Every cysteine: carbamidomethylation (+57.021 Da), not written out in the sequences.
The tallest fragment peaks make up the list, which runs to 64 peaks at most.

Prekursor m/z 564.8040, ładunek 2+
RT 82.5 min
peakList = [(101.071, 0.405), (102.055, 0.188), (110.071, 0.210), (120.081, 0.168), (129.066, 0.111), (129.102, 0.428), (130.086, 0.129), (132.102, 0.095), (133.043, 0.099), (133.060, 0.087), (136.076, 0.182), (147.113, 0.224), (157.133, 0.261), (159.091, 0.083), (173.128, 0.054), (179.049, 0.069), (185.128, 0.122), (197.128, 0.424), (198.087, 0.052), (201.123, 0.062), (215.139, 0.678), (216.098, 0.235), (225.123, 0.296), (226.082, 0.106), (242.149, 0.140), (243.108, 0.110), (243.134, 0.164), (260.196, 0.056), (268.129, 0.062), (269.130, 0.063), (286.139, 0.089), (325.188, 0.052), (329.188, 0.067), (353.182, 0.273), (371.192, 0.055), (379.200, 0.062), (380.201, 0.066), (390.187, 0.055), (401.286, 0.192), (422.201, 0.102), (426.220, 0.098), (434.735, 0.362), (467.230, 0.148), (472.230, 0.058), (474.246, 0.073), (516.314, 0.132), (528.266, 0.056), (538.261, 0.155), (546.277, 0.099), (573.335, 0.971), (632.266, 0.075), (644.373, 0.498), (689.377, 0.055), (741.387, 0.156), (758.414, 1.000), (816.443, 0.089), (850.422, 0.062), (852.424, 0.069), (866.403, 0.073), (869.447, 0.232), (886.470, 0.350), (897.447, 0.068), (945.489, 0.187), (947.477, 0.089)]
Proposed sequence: ELQNAGDRLL
Reliability: 99%
Modified residues: none | Formula: C47H81N15O17 | Monoisotopic mass: 1127.5935 Da | Precursor error: -0.0 ppm | Bonds covered: 7 of 9 | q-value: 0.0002 | Peptide ends: one end was not made by the enzyme | Order taken from the database: E1-L2, R8-L9
Ion assignments: imm. Q = 101.071, a1 = 102.055, int(AG) = 129.066, y1 = 132.102, a2 = 215.139, b2-H2O = 225.123, int(LQ) = 242.149, int(QN) = 243.108, b2 = 243.134, b3-H2O = 353.182, b3 = 371.192, y3 = 401.286, y8-H2O(2+) = 434.735, y4 = 516.314, b5-H2O = 538.261, y5 = 573.335, y6 = 644.373, y7-NH3 = 741.387, y7 = 758.414, b8-H2O = 866.403, y8-NH3 = 869.447, y8 = 886.470

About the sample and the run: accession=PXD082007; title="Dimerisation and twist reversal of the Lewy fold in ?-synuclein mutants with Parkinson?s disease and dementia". Species sampled: Homo sapiens. The sample: material: brain; extract: sarkosyl-insoluble fraction; method: label-free LC-MS/MS, Q Exactive Plus. The proteins had been digested by trypsin. Fragmented using HCD.